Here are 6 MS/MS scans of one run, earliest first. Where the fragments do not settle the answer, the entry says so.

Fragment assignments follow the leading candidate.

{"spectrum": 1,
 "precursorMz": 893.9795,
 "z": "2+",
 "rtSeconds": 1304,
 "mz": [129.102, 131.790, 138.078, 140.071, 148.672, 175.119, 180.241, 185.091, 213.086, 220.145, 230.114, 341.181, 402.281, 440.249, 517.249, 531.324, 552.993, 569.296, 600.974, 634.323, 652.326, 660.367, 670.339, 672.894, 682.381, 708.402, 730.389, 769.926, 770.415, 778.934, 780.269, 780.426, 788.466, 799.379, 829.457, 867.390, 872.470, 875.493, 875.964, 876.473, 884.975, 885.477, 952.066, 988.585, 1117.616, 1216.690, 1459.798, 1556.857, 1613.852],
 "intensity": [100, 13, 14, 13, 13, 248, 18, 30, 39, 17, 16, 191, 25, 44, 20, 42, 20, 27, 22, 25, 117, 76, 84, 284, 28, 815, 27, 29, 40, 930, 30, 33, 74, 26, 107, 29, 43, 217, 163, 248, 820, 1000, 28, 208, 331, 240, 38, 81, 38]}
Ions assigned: y1 = 175.12; y3 = 402.28; y4 = 531.32; y5 = 660.37; y6 = 788.47; y7 = 875.49; y8 = 988.59; y9 = 1117.62; y10 = 1216.69; y11++ = 672.89; y12 = 1459.80; y13 = 1556.86; y13++ = 778.93; y14++ = 829.46; b6 = 670.34; b7 = 799.38; y13-H2O++ = 769.93; y13-NH3++ = 770.42; b2-H2O = 213.09; b6-H2O = 652.33; precursor-H2O++ = 884.98; internal PDK = 341.18; internal PDKV = 440.25; internal PDKVE = 569.30; precursor-H2O++ iso1 = 885.48
Proposed sequence: ETPDKVELSKEEVKR
Assignment confidence: 0.99

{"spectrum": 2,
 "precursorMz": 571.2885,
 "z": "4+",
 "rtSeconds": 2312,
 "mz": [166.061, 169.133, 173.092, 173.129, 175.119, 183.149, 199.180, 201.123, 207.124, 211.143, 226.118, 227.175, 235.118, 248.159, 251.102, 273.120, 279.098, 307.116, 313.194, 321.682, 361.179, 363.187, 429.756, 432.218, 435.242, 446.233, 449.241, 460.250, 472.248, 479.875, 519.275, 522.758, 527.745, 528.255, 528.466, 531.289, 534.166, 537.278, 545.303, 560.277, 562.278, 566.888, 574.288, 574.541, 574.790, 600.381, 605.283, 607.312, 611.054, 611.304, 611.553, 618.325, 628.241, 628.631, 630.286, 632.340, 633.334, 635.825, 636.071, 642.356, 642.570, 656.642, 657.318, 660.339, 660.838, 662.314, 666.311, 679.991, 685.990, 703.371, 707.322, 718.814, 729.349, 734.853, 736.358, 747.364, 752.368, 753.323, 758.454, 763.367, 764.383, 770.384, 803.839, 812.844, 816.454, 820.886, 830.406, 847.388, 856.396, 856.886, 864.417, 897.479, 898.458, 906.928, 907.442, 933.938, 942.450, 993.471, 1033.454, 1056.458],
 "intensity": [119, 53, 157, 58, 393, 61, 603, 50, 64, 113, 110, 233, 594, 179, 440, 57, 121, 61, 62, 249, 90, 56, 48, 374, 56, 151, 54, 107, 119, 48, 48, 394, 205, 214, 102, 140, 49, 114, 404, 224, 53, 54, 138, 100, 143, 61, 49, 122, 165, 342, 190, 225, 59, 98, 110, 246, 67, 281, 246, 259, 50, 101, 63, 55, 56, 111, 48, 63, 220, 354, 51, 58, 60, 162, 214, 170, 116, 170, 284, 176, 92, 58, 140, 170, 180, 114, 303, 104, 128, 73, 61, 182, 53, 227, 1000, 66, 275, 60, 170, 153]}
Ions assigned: y1 = 175.12; y4 = 460.25; y5 = 531.29; y6 = 618.33; y7 = 747.36; y10 = 1033.45; y14++ = 734.85; y15++ = 763.37; y16++ = 820.89; y17++ = 856.40; y18++ = 906.93; y19++ = 942.45; y19+++ = 628.63; y20+++ = 662.31; y21+++ = 685.99; b2 = 227.18; y2-NH3 = 273.12; y7-H2O = 729.35; y13-H2O++ = 657.32; y17-H2O++ = 847.39; y19-NH3++ = 933.94; a2 = 199.18
Proposed sequence: LLATATAN[+0.9840]GHGLKGNDESAGLDR
Assignment confidence: 0.99

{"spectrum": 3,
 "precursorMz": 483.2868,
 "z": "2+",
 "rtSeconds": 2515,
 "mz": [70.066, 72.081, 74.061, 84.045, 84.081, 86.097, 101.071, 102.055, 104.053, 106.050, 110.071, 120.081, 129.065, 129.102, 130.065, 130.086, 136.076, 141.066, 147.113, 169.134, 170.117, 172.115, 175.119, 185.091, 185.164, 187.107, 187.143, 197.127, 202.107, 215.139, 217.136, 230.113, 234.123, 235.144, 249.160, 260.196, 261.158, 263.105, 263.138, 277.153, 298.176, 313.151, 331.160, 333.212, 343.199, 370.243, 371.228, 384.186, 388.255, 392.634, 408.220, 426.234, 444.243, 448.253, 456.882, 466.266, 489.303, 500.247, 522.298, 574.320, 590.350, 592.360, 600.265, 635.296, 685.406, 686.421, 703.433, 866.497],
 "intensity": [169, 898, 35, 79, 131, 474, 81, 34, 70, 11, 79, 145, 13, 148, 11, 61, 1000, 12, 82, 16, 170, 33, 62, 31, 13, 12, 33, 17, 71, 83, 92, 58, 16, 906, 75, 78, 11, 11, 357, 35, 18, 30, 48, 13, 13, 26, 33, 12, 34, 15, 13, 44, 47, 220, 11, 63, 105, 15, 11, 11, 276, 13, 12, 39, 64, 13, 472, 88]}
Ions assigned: y1 = 147.11; y2 = 260.20; y3 = 388.26; y4 = 489.30; y5 = 590.35; y6 = 703.43; y7 = 866.50; b2 = 263.14; y1-H2O = 129.10; y1-NH3 = 130.09; y3-H2O = 370.24; y3-NH3 = 371.23; a2 = 235.14; internal LT-CO = 187.14; internal LT-H2O = 197.13; internal LT = 215.14; internal TQ = 230.11; internal YL-CO = 249.16; internal YL = 277.15; internal TTQ-H2O = 313.15; internal TTQ = 331.16; internal TQL = 343.20; internal LTTQ = 444.24; imm. V = 72.08; imm. T = 74.06; imm. Q-NH3 = 84.05; imm. K-NH3 = 84.08; imm. L/I = 86.10; imm. Q = 101.07; imm. Y = 136.08
Proposed sequence: VYLTTQLK
Assignment confidence: 0.99

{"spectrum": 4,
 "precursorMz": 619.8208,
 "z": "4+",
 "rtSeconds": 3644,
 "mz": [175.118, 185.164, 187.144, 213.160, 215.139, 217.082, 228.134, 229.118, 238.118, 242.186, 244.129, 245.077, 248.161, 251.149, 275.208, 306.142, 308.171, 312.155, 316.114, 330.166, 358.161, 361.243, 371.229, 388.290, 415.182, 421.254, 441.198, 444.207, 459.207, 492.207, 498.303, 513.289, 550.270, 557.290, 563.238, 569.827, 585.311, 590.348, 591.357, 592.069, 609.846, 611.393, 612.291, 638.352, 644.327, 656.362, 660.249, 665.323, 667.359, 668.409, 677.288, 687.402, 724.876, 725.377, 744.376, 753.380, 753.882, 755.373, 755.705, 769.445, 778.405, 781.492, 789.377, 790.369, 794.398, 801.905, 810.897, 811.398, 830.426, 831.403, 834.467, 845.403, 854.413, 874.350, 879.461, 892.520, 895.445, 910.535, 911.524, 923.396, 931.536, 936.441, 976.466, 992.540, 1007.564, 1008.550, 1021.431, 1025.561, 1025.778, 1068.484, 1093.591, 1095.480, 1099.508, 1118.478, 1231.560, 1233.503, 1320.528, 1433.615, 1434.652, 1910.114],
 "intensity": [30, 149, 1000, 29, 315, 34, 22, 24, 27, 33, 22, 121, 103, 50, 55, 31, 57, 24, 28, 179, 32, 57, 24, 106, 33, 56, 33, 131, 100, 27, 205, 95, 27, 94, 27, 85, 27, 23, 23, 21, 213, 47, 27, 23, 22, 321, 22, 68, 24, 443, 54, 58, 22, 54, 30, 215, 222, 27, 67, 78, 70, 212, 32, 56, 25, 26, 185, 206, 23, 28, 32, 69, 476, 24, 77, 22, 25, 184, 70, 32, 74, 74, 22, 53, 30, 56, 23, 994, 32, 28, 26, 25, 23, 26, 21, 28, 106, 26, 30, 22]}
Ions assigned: y2 = 275.21; y3 = 388.29; y5 = 590.35; y6 = 687.40; y7 = 834.47; y10++ = 609.85; y11++ = 667.36; y12++ = 724.88; y13++ = 753.38; y14++ = 810.90; y15++ = 854.41; y20+++ = 755.37; b2 = 213.16; b6 = 656.36; b7 = 769.45; y13-H2O++ = 744.38; y15-H2O++ = 845.40; b6-H2O = 638.35; a2 = 185.16; internal DEA = 316.11; internal KDEA = 444.21; y13++ iso1 = 753.88; y20+++ iso1 = 755.71; y14++ iso1 = 811.40
Proposed sequence: VIKDEALSDGDDLRDFPSDLKK
Assignment confidence: 0.99

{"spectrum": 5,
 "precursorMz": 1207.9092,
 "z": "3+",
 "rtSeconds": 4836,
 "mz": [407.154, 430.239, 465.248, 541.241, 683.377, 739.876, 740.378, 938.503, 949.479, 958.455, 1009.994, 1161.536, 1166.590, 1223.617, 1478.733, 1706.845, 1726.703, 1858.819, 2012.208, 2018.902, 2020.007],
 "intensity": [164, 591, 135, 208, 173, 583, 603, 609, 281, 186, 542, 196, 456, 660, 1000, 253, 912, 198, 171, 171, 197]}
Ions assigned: y4 = 430.24; y7 = 683.38; y10 = 938.50; y12 = 1166.59; y13 = 1223.62; y16 = 1478.73; y16++ = 739.88; y18 = 1706.85; y22++ = 1009.99; b20++ = 958.46; internal PSAGPM = 541.24; y16++ iso1 = 740.38
Proposed sequence: APPFHPPGPM[+15.9949]PSVGSMPSAGPMPSAGPMPSAGPVPSAR
Assignment confidence: 0.30
Not ruled out: APPFHPPGPMPSVGSM[+15.9949]PSAGPMPSAGPMPSAGPVPSAR [0.30]; anything else [0.40]

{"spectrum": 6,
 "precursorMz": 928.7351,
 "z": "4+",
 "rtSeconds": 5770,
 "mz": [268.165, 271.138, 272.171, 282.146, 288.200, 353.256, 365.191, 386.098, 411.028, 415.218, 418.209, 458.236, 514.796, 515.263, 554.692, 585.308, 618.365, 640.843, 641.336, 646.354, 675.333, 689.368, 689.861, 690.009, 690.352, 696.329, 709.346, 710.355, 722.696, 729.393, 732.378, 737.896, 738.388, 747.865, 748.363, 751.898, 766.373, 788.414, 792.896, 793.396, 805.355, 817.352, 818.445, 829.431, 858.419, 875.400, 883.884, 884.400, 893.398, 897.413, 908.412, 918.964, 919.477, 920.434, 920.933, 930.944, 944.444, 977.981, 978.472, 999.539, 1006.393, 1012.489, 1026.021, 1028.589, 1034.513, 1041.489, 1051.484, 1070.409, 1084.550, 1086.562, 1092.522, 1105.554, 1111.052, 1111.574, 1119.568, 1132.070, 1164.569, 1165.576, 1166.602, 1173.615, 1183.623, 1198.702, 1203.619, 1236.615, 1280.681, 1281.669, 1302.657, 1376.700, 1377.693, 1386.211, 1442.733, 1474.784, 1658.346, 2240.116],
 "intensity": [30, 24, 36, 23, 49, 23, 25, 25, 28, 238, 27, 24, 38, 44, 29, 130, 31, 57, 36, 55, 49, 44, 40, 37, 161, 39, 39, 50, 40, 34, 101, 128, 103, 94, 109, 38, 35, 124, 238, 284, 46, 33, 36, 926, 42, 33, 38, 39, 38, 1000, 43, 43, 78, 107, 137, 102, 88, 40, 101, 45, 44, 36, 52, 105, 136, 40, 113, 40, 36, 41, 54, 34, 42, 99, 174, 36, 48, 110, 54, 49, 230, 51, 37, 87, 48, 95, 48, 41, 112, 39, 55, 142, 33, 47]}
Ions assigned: y2 = 272.17; y5 = 585.31; y6 = 732.38; y7 = 829.43; y7++ = 415.22; y9 = 999.54; y10 = 1086.56; y11 = 1183.62; y12 = 1280.68; y12++ = 640.84; y13++ = 689.37; y14 = 1474.78; y14++ = 737.90; b3 = 268.17; b11 = 1198.70; b18+++ = 675.33; b20++ = 1119.57; y11-NH3 = 1166.60; y14-NH3++ = 729.39; b26-H2O++ = 1376.70; internal PPS = 282.15
Proposed sequence: AVPIPPHPIYIPPSMM[+15.9949]EHTLPPPPSGLPFNAQPR
Assignment confidence: 0.45
Not ruled out: AVPIPPHPIYIPPSM[+15.9949]MEHTLPPPPSGLPFNAQPR [0.45]

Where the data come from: The sample comes from Homo sapiens. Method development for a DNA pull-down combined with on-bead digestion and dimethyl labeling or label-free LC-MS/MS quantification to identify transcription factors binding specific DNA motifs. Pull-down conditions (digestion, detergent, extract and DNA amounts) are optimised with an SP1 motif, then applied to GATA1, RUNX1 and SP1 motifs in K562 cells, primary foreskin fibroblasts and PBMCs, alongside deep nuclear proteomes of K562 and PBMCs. Sample details: method: label-free. The peptides come from proteins digested with trypsin. Fragmentation was done with HCD.